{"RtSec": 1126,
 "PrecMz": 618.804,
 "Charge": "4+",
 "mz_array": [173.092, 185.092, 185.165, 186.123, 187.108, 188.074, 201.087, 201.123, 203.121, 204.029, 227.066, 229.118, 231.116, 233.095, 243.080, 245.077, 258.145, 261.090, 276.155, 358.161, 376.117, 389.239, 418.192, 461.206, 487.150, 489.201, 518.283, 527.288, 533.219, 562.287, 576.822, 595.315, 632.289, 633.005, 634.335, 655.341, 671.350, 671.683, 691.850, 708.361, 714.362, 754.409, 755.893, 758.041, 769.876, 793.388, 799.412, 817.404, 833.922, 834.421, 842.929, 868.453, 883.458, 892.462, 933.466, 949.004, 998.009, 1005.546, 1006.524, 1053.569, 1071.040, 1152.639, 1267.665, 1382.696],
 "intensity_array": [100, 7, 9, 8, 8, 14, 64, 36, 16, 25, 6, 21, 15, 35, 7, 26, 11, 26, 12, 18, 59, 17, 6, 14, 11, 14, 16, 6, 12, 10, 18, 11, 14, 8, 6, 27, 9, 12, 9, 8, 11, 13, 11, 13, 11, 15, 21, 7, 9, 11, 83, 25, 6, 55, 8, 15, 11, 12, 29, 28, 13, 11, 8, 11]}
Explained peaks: 276.155 y2 | 389.239 y3 | 518.283 y4 | 655.341 y5 | 754.409 y6 | 868.453 y7 | 1053.569 y9 | 527.288 y9^2 | 1152.639 y10 | 576.822 y10^2 | 1267.665 y11 | 634.335 y11^2 | 1382.696 y12 | 691.850 y12^2 | 755.893 y13^2 | 799.412 y14^2 | 842.929 y15^2 | 562.287 y15^3 | 892.462 y16^2 | 595.315 y16^3 | 949.004 y17^2 | 633.005 y17^3 | 1006.524 y18^2 | 671.350 y18^3 | 1071.040 y19^2 | 714.362 y19^3 | 758.041 y20^3 | 201.087 b2 | 258.145 y2-H2O | 833.922 y15-H2O^2 | 834.421 y15-NH3^2 | 883.458 y16-H2O^2 | 998.009 y18-NH3^2 | 173.092 a2 | 186.123 internal GK | 187.108 internal VS | 201.123 internal DL-CO | 227.066 internal ED-H2O | 229.118 internal DL | 233.095 internal EM-CO | 243.080 internal EM-H2O | 245.077 internal ED | 261.090 internal EM | 358.161 internal EDL | 376.117 internal MED | 418.192 internal SSKD | 489.201 internal MEDL | 671.683 y18^3 13C
Candidate: AEMEDLVSSKDDVGKNVHELEK (very high, 99%)
Share of listed intensity explained: 83% | Source protein: Myosin-11 (Myh11, O08638) | Residues: 1511-1532 | Taxon: Mus musculus | Neutral mass: 2471.187 Da | Order taken from the database: A1-E2, G14-K15, E21-K22

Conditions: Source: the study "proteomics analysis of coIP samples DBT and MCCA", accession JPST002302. Sample organism: Mus musculus. Conditions of this sample: treatment: IgG control pull-down. Digestion: trypsin. Data were collected with HCD fragmentation on Q Exactive.